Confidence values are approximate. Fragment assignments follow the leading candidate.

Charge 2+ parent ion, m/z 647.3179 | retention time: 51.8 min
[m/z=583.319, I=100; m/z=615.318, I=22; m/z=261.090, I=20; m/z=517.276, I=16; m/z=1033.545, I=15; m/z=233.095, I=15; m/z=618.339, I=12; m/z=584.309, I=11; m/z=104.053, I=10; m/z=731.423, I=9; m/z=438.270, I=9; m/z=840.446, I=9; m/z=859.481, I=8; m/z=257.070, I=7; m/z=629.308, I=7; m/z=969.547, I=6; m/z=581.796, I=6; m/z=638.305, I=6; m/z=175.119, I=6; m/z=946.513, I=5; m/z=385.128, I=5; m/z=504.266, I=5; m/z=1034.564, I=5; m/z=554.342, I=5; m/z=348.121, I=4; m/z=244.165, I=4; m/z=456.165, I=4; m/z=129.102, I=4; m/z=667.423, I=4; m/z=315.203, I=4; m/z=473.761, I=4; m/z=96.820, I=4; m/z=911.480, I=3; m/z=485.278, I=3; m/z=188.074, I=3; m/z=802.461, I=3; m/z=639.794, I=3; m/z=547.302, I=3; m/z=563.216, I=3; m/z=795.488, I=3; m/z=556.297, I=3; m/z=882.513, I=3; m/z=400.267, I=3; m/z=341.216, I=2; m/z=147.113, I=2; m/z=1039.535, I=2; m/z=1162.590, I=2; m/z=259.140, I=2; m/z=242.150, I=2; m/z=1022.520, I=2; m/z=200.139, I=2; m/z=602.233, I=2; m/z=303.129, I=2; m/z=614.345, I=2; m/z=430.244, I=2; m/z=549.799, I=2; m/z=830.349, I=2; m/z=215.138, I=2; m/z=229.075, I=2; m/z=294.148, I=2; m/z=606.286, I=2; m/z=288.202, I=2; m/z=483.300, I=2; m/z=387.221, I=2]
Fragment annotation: prec-CH4SO(2+) = 615.318 | b_2 = 261.090 | y_10(2+) = 517.276 | y_10 = 1033.545 | a_2 = 233.095 | y_5 = 618.339 | imm(M) = 104.053 | y_6 = 731.423 | y_8 = 859.481 | y_10-CH4SO = 969.547 | y_11(2+) = 581.796 | y_9 = 946.513 | y_5-CH4SO = 554.342 | b_3 = 348.121 | y_2 = 244.165 | y_1-H2O = 129.102 | y_6-CH4SO = 667.423 | y_9(2+) = 473.761 | y_10-CH4SO(2+) = 485.278 | y_7 = 802.461 | y_4 = 547.302 | b_6 = 563.216 | y_8-CH4SO = 795.488 | y_9-CH4SO = 882.513 | y_3 = 400.267 | y_1 = 147.113 | y_11 = 1162.590 | internal GAI = 242.150 | internal SSGA = 303.129 | y_8(2+) = 430.244 | y_11-CH4SO(2+) = 549.799 | y_4-CH4SO = 483.300
Peptide: MESSGAIAM(ox)RPK [99%]
Modifications: oxidation on M9
Chemical formula: C52H92N16O18S2
Mass error: -0.3 ppm
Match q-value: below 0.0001
Measured neutral mass: 1292.621 Da

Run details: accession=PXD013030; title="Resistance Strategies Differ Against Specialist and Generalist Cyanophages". Proteins extracted in 2% SDC with sonication, reduced, alkylated and digested twice with trypsin, desalted on C18 tips; label-free reverse-phase nanoLC (180 min gradient) on a Q Exactive Plus, positive mode, top-10 HCD. Sample details: organism: Synechococcus; treatment: uninfected. The digestion used trypsin. Fragmentation was done with HCD.